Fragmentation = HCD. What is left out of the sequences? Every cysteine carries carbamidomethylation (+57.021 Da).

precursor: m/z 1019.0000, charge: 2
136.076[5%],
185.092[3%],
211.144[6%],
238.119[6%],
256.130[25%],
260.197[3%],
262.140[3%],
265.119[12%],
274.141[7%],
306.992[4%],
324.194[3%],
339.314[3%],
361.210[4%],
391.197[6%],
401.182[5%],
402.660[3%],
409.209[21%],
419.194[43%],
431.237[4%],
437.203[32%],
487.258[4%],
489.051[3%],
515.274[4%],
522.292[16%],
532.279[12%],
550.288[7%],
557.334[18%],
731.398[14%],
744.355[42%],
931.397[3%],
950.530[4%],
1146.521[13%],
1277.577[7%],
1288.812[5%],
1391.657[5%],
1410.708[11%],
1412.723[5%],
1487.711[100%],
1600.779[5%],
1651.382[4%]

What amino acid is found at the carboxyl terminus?
K, that is, lysine.

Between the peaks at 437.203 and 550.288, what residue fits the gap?
gap=113.085; residue=leucine or isoleucine (L/I); residue mass=113.084

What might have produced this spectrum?
ATTYIPLMDNADSSPVVDK (very high, 99%)

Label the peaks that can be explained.
- 136.076: imm Y
- 185.092: internal-SP
- 211.144: internal-IP
- 256.130: b3-H2O
- 262.140: y2
- 265.119: internal-TY
- 274.141: b3
- 361.210: y3
- 409.209: a4
- 419.194: b4-H2O
- 437.203: b4
- 522.292: a5
- 532.279: b5-H2O
- 550.288: b5
- 557.334: y5
- 731.398: y7
- 744.355: y14 2+
- 1146.521: y11
- 1277.577: y12
- 1487.711: y14
- 1600.779: y15

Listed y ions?
y2, y3, y5, y7, y11, y12, y14 and y15.

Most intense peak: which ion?
m/z 1487.711 is labelled y14, which refers to the last 14 residues (PLMDNADSSPVVDK), charge 1+.

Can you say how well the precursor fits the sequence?
Using the theoretical m/z of 1018.9959, one obtains an error of +4.0 ppm.

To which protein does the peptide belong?
Kinectin (KTN1, Q86UP2), residues 230 to 248.